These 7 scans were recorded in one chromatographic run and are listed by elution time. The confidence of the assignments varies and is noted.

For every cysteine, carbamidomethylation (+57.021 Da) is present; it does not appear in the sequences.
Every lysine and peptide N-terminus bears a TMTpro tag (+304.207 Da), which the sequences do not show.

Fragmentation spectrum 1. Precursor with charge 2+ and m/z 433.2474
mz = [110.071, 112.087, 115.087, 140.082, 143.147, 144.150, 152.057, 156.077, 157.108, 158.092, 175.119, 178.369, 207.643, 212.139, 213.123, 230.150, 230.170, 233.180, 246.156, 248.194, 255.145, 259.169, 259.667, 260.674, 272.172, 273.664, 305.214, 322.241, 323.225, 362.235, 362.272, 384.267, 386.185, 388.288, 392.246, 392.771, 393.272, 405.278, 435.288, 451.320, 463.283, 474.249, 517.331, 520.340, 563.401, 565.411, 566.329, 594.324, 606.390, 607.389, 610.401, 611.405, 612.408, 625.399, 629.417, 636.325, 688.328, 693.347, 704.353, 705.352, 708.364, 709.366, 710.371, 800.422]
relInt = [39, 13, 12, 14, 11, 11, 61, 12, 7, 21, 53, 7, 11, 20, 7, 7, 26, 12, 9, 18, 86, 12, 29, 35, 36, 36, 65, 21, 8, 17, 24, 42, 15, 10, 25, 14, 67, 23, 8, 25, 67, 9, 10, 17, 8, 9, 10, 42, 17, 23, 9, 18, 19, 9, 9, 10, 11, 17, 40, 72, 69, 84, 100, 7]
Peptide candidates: unidentified

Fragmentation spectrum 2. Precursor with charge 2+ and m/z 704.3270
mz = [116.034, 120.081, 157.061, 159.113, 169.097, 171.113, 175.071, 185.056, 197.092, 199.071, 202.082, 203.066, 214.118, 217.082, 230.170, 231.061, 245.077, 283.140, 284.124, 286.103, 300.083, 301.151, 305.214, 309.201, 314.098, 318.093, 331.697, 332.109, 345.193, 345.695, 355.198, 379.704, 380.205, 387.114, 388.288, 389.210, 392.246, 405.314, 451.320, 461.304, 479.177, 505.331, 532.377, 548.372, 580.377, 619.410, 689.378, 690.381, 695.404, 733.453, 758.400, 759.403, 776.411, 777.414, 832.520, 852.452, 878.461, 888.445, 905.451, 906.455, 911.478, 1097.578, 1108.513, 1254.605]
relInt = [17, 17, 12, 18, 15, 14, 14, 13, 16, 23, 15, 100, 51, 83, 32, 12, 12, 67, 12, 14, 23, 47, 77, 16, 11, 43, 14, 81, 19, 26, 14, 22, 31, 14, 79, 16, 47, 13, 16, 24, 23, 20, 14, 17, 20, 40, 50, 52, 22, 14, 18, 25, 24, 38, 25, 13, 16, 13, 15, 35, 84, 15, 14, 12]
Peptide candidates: none found

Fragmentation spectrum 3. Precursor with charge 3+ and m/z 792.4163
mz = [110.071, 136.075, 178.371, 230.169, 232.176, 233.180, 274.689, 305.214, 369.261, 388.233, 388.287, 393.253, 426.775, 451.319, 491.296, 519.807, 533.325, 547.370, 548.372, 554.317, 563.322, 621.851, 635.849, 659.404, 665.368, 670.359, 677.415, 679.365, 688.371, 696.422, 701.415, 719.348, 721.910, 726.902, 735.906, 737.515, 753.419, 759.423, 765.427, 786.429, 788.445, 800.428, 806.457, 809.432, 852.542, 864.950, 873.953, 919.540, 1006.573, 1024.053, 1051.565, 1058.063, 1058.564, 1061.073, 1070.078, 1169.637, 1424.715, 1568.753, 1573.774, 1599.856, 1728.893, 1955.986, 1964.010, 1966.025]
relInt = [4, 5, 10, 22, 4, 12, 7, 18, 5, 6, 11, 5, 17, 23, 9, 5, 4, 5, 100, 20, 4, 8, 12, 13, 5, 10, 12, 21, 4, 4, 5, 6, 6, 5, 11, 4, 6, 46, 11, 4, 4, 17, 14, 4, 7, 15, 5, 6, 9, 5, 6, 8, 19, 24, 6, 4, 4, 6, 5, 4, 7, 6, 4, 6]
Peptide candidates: unknown

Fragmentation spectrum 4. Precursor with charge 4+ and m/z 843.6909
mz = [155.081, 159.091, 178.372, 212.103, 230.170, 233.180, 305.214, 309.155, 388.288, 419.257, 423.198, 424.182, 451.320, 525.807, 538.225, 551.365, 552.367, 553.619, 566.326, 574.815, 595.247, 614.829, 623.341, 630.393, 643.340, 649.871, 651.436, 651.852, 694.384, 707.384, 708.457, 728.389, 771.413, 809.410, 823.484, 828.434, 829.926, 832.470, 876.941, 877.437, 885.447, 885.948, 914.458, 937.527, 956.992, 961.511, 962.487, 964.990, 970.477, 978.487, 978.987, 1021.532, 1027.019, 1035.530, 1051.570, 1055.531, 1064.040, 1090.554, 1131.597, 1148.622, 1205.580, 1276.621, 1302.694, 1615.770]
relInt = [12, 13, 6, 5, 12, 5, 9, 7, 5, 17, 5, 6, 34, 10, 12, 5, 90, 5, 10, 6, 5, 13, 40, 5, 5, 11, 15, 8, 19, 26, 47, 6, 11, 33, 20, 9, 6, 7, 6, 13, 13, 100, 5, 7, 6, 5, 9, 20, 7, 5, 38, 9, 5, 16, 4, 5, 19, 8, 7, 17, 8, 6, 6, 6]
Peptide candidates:
* NMAY[+79.9663]PRAFFDPKPPNSENRK, probability 80%
Peak assignments:
* 623.341 = y8^2
* 451.320 = y1
* 1064.040 = b12^2
* 419.257 = b1
* 1148.622 = y7
* 614.829 = y8-17^2
* 305.214 = intact tag
* 937.527 = y5
* 1131.597 = y7-17
* 574.815 = y7^2
* 1051.570 = y6

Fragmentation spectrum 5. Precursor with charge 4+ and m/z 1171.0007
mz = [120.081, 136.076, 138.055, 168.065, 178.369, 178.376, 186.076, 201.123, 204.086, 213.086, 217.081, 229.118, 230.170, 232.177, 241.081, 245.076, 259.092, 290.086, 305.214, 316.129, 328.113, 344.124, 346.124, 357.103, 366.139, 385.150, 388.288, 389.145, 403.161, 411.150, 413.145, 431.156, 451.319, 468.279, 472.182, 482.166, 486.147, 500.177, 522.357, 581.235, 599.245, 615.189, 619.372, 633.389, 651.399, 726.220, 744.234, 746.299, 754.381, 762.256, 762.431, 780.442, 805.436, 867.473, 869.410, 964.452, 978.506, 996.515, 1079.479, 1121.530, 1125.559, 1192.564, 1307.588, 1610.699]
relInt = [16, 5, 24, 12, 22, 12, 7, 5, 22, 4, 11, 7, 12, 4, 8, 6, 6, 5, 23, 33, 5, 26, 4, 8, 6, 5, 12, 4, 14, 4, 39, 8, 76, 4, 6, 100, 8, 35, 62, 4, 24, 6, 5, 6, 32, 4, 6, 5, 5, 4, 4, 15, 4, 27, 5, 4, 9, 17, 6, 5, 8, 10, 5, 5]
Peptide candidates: not identified

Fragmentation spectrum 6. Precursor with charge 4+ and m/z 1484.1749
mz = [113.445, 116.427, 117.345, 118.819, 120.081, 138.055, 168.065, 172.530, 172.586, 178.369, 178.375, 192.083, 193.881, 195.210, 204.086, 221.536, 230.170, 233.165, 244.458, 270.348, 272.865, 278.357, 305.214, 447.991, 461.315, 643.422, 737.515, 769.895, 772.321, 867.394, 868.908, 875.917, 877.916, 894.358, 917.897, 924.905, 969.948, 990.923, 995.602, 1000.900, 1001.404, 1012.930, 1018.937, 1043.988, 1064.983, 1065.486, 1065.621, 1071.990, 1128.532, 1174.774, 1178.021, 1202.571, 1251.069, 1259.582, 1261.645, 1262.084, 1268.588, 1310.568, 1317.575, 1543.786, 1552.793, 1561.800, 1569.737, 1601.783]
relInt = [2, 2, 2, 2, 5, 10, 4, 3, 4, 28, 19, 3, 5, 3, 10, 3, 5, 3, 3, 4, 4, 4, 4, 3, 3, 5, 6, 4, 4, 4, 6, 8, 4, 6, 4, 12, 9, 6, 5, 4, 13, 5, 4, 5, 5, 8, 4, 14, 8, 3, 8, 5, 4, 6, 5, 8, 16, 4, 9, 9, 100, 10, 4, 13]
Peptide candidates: no confident match

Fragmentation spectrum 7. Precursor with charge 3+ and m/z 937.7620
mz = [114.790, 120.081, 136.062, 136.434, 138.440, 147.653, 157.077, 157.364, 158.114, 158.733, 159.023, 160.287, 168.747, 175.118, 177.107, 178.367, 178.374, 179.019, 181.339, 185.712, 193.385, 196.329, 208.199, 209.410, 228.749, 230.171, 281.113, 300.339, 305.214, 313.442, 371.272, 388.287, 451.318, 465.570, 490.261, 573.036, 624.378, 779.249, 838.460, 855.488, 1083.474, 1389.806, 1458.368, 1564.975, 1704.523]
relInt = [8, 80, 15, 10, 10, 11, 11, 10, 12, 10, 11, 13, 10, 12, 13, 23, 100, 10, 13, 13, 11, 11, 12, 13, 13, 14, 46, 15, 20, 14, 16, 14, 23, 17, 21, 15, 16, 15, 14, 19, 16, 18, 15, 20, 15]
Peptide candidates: not identified

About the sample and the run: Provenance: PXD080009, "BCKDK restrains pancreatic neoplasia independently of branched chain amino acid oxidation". Derived from Mus musculus. Conditions of this sample: material: pancreas tissue; extract: phosphopeptide enrichment (Fe-NTA). Cleavage enzyme: trypsin. Acquisition: HCD on Orbitrap Fusion Lumos.